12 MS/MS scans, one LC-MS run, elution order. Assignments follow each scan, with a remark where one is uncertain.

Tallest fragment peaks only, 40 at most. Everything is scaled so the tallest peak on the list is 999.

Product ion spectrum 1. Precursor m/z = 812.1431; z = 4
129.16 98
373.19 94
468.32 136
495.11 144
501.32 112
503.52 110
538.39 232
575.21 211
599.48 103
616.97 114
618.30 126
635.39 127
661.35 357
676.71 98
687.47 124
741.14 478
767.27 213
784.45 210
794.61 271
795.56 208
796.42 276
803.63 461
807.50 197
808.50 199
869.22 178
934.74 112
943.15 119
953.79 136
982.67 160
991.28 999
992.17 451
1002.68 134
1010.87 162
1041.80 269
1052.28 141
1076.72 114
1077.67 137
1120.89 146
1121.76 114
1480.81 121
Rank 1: QHGVNVSVNASATPFQQPSGYGSHGYNTGRK, probability 90%
Marked peaks: y_1-H2O = 129.16 | b_9 2+ = 468.32 | y_5 = 575.21 | b_6-NH3 = 618.30 | b_6 = 635.39 | y_18 3+ = 661.35 | y_14 2+ = 741.14 | y_16 2+ = 869.22 | y_18 2+ = 991.28 | y_19 2+ = 1041.80 | y_21 2+ = 1120.89 | y_14 = 1480.81

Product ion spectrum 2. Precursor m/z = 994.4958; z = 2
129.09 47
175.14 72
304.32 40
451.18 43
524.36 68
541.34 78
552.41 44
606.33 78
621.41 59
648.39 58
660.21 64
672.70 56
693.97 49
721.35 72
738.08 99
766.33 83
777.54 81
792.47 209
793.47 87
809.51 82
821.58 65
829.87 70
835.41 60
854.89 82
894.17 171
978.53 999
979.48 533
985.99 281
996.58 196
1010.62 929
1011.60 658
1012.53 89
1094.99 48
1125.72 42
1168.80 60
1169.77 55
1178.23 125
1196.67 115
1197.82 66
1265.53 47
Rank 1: [+42.0106]-AAPPARADADPSPTSPPTAR, probability 90%
Marked peaks: y_1 = 175.14 | y_5-NH3 = 524.36 | y_5 = 541.34 | b_6 = 606.33 | b_8 = 792.47 | b_8 iso1 = 793.47 | y_8-NH3 = 809.51 | b_17 2+ = 821.58 | a_9 = 835.41 | b_10 = 978.53 | b_10 iso1 = 979.48 | y_10 = 1010.62 | y_10 iso1 = 1011.60 | y_11 = 1125.72 | y_12 = 1196.67 | y_12 iso1 = 1197.82

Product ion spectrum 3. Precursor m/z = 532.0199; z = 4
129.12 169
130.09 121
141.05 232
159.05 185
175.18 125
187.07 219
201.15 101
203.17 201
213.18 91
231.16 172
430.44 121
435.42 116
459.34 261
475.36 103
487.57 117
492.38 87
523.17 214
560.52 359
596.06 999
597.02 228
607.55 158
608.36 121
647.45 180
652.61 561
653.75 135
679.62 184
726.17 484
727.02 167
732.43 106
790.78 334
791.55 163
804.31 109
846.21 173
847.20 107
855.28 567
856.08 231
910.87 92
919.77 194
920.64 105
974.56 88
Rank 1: ADTEEEFLAFRKQTPSAGK, probability 99%
Marked peaks: y_1-H2O = 129.12 | a_2 = 159.05 | b_2 = 187.07 | y_12 3+ = 435.42 | y_5 = 459.34 | y_6 or y_10 2+ = 560.52 | y_11 2+ = 596.06 | y_12 2+ = 652.61 | y_13 2+ = 726.17 | y_14 2+ = 790.78 | b_7-H2O = 804.31 | y_15-H2O 2+ = 846.21 | y_15 2+ = 855.28 | y_16 2+ = 919.77

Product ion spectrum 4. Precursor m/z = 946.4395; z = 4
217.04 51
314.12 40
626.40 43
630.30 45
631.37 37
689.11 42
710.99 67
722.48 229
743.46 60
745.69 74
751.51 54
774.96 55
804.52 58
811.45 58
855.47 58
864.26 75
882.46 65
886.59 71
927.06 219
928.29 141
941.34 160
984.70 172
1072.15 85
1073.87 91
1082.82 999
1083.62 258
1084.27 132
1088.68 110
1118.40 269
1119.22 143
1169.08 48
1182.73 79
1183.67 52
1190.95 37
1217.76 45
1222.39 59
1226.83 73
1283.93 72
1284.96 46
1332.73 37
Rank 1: KQSATNLESEEDSEAPVDSTLNNNRNQEFVSSSR, probability 90%
Marked peaks: b_6 = 630.30 | y_19 3+ = 722.48 | b_7 = 743.46 | b_14 2+ = 774.96 | y_7 = 811.45 | b_8-NH3 = 855.47 | y_16 2+ = 927.06 | b_9-H2O = 941.34 | y_17 2+ = 984.70 | y_19-H2O 2+ or y_19-NH3 2+ = 1073.87 | y_19 2+ = 1082.82 | b_10 = 1088.68 | y_20 2+ = 1118.40 | y_21 2+ = 1182.73 | y_23 2+ = 1283.93 | b_12 = 1332.73

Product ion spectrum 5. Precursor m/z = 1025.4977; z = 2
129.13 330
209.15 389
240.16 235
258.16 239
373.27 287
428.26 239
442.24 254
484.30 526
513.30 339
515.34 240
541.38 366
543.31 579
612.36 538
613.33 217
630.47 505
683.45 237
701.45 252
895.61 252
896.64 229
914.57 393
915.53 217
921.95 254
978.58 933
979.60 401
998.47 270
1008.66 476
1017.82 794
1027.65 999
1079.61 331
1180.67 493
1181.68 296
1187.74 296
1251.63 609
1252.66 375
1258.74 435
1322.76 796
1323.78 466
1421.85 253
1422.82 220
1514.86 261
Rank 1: HAAKELFNEDVEEVTYR, probability 60%
Marked peaks: b_2 = 209.15 | b_12-H2O 2+ = 683.45 | y_7 = 895.61

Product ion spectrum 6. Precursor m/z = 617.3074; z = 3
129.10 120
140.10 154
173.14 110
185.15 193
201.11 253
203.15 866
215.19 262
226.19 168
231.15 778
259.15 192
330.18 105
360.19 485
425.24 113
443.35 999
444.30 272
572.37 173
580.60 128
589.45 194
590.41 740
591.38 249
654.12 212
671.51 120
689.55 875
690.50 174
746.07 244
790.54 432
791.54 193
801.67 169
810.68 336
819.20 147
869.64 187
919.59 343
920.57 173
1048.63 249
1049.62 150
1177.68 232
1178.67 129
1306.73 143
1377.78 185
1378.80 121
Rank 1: TEEIAEEEETVFPKAK, probability 99%
Marked peaks: y_1-H2O = 129.10 | y_2-NH3 = 201.11 | a_2 = 203.15 | b_2 = 231.15 | b_3 = 360.19 | y_4 = 443.35 | y_4 iso1 = 444.30 | y_5-H2O or b_10-H2O 2+ = 572.37 | y_10 2+ = 589.45 | y_5 = 590.41 | y_5 iso1 = 591.38 | y_11 2+ = 654.12 | y_6-H2O = 671.51 | y_6 or y_12 2+ = 689.55 | y_13 2+ = 746.07 | y_7 = 790.54 | y_7 iso1 = 791.54 | y_14-H2O 2+ = 801.67 | y_14 2+ = 810.68 | y_8 = 919.59 | y_8 iso1 = 920.57 | y_9 = 1048.63 | y_9 iso1 = 1049.62 | y_10 = 1177.68 | y_10 iso1 = 1178.67 | y_11 = 1306.73 | y_12 = 1377.78 | y_12 iso1 = 1378.80

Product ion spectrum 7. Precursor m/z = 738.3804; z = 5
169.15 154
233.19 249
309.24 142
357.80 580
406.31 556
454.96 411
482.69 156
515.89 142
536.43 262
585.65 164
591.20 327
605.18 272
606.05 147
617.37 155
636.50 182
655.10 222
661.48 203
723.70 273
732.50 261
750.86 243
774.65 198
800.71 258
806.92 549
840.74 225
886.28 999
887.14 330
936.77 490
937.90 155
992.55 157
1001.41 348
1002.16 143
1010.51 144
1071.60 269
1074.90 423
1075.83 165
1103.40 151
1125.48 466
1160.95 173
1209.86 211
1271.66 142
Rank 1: M[+15.9949]SREPPPPYVTPATFETPEVHAGTGVVGNKPRPR, probability 99%
Marked peaks: b_5 2+ = 309.24 | b_6 2+ = 357.80 | b_7 2+ = 406.31 | b_8 2+ = 454.96 | b_9 2+ = 536.43 | y_17 3+ or y_11 2+ = 591.20 | b_5 = 617.37 | b_11 2+ or y_5-NH3 = 636.50 | y_13 2+ = 655.10 | y_14 2+ = 723.70 | y_23 3+ = 806.92 | y_17 2+ = 886.28 | y_18 2+ = 936.77 | y_19 2+ = 1001.41 | b_9 = 1071.60 | y_20 2+ = 1074.90 | y_21 2+ = 1125.48 | y_22 2+ = 1160.95 | b_11 = 1271.66

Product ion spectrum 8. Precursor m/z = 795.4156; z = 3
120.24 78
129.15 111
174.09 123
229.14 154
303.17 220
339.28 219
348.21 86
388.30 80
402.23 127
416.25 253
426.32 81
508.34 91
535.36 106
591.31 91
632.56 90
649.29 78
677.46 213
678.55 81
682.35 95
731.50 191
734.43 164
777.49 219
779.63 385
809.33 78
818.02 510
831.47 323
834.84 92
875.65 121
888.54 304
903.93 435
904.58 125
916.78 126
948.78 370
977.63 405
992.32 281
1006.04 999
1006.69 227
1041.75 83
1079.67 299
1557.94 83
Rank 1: [+42.0106]-MEVSPLQPVNENM[+15.9949]QVNKIKK, probability 90%
Marked peaks: y_1-H2O = 129.15 | b_1 = 174.09 | b_2 = 303.17 | y_3 = 388.30 | b_3 = 402.23 | y_13 2+ = 779.63 | b_7-H2O = 809.33 | y_16 2+ = 948.78 | y_17 2+ = 992.32 | b_9-NH3 = 1006.69 | y_18 2+ = 1041.75 | y_13 = 1557.94

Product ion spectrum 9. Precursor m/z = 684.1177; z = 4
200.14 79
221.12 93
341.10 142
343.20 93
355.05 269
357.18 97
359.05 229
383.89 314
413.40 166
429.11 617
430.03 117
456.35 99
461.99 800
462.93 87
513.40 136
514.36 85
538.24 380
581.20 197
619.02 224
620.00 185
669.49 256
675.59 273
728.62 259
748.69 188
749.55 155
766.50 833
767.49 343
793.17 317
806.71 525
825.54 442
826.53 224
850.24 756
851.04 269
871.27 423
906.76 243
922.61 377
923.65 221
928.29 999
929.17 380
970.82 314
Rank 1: RVSFGGHLRPELFDENLPPNTPLK, probability 80% or VSFGGHLRPELFDENLPPNTPLKR, probability 10%
Marked peaks (best match): b_3 = 343.20 | y_3 = 357.18 | y_7 2+ = 383.89 | b_14 3+ = 538.24 | b_15 3+ = 581.20 | b_11 2+ or b_16 3+ = 619.02 | y_6 = 669.49 | b_12 2+ = 675.59 | y_7 = 766.50 | y_7 iso1 = 767.49 | b_21 3+ = 793.17 | b_14 2+ = 806.71 | b_22 3+ = 825.54 | b_15 2+ = 871.27 | b_16 2+ = 928.29

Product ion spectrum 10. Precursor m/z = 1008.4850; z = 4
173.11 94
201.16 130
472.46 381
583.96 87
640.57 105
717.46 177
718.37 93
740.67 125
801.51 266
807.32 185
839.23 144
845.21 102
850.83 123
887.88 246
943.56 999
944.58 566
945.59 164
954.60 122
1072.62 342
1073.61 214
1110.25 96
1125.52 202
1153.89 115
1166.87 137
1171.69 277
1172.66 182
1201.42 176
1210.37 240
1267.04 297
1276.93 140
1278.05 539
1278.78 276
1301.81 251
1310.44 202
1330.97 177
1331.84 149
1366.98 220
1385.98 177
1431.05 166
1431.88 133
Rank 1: LSPSTSGPHSHDYLPQEREGEGGLSLQVEPEWRNEL, probability 90%
Marked peaks: b_2 = 201.16 | y_7 2+ = 472.46 | y_5 = 717.46 | y_5 iso1 = 718.37 | b_14 2+ = 740.67 | b_23 3+ or y_13 2+ = 807.32 | y_7 = 943.56 | y_7 iso1 = 944.58 | b_27 3+ = 954.60 | y_8 = 1072.62 | y_8 iso1 = 1073.61 | y_30 3+ = 1153.89 | y_9 = 1171.69 | y_9 iso1 = 1172.66 | b_23 2+ = 1210.37 | b_24 2+ = 1267.04 | y_22 2+ = 1276.93 | y_34 3+ = 1278.05 | b_25 2+ = 1310.44 | b_26 2+ = 1366.98 | b_27 2+ = 1431.05

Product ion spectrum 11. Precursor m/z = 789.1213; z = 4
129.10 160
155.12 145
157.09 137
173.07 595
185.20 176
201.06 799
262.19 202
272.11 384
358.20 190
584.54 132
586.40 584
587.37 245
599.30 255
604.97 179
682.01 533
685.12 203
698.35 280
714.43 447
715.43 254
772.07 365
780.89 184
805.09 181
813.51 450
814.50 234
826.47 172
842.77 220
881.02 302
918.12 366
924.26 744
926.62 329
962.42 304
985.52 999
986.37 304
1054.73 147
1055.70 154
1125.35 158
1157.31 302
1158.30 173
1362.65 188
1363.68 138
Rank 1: AEALEDLVGFKELFQTPGHTEESM[+15.9949]TDDK, probability 90%
Marked peaks: y_1-H2O = 129.10 | a_2 = 173.07 | b_2 = 201.06 | y_2 = 262.19 | b_3 = 272.11 | y_10 2+ = 604.97 | y_12 2+ = 682.01 | b_21 3+ or y_20 3+ = 772.07 | y_21 3+ = 805.09 | y_22 3+ = 842.77 | y_23 3+ = 881.02 | y_16 2+ = 926.62 | y_26 3+ = 985.52 | y_18 2+ = 1054.73 | b_21 2+ or y_20 2+ = 1157.31 | y_12 = 1362.65 | y_12 iso1 = 1363.68

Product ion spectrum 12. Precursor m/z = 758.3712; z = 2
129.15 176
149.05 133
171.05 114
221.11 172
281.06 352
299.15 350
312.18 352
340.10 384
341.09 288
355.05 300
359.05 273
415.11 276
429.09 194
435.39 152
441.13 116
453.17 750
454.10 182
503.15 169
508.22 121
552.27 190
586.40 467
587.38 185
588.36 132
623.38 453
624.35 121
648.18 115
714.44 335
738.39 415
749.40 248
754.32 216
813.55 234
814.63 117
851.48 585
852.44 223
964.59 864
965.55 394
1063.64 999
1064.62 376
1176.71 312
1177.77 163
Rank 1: [-17.0265]-QEVPEVTLSPDYR, probability 30% or TPSPPGQLNGYQEK, probability 10%
Marked peaks (best match): a_3 = 312.18 | b_3 = 340.10 | y_3-H2O = 435.39 | y_3 = 453.17 | y_3 iso1 = 454.10 | y_7 = 851.48 | y_7 iso1 = 852.44 | b_10 = 1063.64 | b_10 iso1 = 1064.62 | y_10 = 1176.71 | y_10 iso1 = 1177.77

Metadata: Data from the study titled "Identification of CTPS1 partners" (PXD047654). The sample is from Homo sapiens. Experimental condition: strain: HEK293T; material: cells; extract: GFP-Trap immunoprecipitate, on-bead tryptic digest. Digestion of the proteins employed trypsin. Measured on Orbitrap Fusion (HCD). Fragment m/z values are accurate only to about 0.5.